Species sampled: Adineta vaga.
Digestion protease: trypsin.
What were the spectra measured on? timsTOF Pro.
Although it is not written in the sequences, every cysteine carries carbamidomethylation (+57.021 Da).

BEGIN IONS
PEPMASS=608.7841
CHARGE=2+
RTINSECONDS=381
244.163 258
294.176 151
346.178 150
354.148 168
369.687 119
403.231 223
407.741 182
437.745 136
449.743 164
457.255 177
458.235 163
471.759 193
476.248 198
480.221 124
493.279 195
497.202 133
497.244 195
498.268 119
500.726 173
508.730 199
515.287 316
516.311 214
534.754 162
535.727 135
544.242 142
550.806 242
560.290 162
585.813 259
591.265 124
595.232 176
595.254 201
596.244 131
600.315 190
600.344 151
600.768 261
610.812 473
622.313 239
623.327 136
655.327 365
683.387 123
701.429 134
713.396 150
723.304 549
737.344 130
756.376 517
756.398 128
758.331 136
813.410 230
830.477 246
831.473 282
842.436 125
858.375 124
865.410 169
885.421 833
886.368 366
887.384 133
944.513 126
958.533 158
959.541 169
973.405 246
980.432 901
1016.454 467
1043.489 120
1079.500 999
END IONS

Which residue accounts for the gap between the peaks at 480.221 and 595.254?
Observed difference: 115.033. Matching residue: aspartate (D). Residue mass: 115.027.

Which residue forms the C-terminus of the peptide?
K, that is, lysine.

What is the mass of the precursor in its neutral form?
Mass (neutral) 1215.554 Da, computed as (m/z − 1.00728) × 2.

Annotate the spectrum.
1079.500: y9; 980.432: y8; 723.304: b6; 886.368: b7; 244.163: y2; 973.405: b8; 622.313: y5; 595.254: b5; 476.248: y4-H2O; 865.410: y7; 535.727: b9²⁺; 737.344: y6; 480.221: b4; 858.375: a7

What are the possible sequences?
HVDQDQYSPK [99%]

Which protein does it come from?
EF-hand domain-containing protein (OKA104_LOCUS2863, A0A813TCN2, Adineta steineri), residues 640 to 649 (not unique: other genes encoding it, 3).

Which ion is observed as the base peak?
The annotation at m/z 1079.500 is y9, which stands for the last 9 residues (VDQDQYSPK), charge 1+.